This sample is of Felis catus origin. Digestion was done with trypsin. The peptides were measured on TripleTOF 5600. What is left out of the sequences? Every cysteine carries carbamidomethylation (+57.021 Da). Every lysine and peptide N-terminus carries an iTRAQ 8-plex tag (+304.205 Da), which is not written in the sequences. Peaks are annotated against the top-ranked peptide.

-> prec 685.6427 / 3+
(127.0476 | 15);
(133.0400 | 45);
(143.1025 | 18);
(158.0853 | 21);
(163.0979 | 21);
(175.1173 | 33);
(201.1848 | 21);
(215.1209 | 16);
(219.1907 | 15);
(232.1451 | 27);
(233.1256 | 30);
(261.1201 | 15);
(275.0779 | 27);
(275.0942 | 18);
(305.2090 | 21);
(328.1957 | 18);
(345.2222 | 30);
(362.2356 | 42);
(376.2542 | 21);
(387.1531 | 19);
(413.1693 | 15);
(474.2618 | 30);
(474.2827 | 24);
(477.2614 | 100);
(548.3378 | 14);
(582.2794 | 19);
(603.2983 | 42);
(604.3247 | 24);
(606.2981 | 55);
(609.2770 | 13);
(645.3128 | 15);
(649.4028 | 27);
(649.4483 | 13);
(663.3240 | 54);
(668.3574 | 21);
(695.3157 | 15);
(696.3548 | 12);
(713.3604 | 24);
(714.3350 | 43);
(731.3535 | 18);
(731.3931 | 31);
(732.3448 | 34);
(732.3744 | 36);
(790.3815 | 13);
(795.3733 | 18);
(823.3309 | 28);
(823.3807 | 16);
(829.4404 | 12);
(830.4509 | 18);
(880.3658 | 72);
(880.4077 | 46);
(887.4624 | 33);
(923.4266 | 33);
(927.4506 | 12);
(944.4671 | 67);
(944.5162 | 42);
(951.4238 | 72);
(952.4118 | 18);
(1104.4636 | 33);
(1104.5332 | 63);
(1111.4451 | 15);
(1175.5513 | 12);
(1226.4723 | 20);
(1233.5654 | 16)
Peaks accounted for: {"y_1 +R": 175.1173, "y_3 +LG": 345.2222, "y_4 +E": 474.2618, "y_5 +E": 603.2983, "y_7 +VQ": 830.4509, "y_8 +G": 887.4624, "y_9 +G": 944.4671, "y_11 +AC": 1175.5513, "b_1 +G": 362.2356, "b_2 +D": 477.2614, "b_3 +E": 606.2981, "b_4 +G": 663.3240, "b_6 +CG": 880.3658, "b_7 +A": 951.4238, "b_8 +C": 1111.4451, "y_3-NH3": 328.1957, "y_6-H2O": 713.3604, "y_6-NH3": 714.3350, "y_9-NH3": 927.4506, "b_4-H2O": 645.3128, "GCG internal": 275.0779, "QEE internal": 387.1531}
Assignment: GDEGCGACGGVQEELGR - 99%
PTMs: only the fixed ones
Molecular formula: C73[13C]7H131N26[15N]O32S2
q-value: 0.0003
Taxon: Felis catus